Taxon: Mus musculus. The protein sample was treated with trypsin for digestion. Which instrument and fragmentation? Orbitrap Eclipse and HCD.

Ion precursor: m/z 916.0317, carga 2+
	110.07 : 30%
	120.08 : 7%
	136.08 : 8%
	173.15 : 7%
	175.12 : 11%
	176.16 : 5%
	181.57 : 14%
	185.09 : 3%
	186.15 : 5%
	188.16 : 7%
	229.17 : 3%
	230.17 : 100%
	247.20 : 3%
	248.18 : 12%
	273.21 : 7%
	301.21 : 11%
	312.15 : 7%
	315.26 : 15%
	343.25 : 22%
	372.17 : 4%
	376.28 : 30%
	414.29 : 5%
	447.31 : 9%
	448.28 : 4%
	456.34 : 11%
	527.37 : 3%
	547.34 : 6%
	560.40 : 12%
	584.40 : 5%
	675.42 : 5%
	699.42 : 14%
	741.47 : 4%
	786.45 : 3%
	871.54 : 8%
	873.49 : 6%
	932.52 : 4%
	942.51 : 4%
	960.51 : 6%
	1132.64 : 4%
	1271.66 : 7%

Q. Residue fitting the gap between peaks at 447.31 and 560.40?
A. Here the gap is 113.09, a match for leucine or isoleucine (L/I) with its residue mass of 113.08.

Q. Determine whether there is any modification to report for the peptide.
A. Yes, this peptide carries a TMT 6/10/11-plex tag on the N-terminus and a TMT 6/10/11-plex tag on K13.

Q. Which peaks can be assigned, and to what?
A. 376.28 (y1+ +K(tmt)), 447.31 (y2+ +A), 560.40 (y3+ +L), 675.42 (y4+ +D), 871.54 (y6+ +PV), 1132.64 (y9+ +SSS), 343.25 (b1+ +(tmt)-L), 456.34 (b2+ +L), 584.40 (b3+ +Q), 699.42 (b4+ +D), 786.45 (b5+ +S), 873.49 (b6+ +S), 960.51 (b7+ +S), 1271.66 (b10+ +PVD), 942.51 (b7-H2O+), 315.26 (a1+), 932.52 (a7+), 312.15 (internal PVD), 230.17 (tag ion)

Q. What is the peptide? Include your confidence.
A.
1. (tmt)-LLQDSSSPVDLAK(tmt) [0.99]

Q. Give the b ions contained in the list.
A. b1, b2, b3, b4, b5, b6, b7 and b10.